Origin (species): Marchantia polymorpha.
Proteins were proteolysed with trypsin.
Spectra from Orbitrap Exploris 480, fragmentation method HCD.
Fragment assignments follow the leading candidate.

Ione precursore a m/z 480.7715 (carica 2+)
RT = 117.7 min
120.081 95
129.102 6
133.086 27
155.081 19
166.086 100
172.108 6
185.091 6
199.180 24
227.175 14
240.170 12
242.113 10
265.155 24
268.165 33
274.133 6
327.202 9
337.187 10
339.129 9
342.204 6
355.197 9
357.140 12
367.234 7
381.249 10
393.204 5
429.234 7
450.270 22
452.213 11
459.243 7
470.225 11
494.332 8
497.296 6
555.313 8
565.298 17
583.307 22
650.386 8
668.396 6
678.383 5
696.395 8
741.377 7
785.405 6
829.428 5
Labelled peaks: 166.086 y1, 265.155 y2, 227.175 b2, 342.204 b3, 429.234 b4, 583.307 b6, 696.395 b7, 565.298 b6-H2O, 678.383 b7-H2O, 199.180 a2, 555.313 a6, 668.396 a7, 155.081 internal PG, 185.091 internal SP, 242.113 internal SPG, 268.165 internal PGI, 355.197 internal SPGI, 357.140 internal DSPG, 367.234 internal PGIV, 120.081 Imm-F
Leading candidate: LLDSPGIVF (prob. 99%)
Mods: none; Elemental formula: C46H73N9O13; Taxon: Marchantia polymorpha; Precursor neutral mass: 959.528 Da; Residues whose order the peaks leave open: P5-G6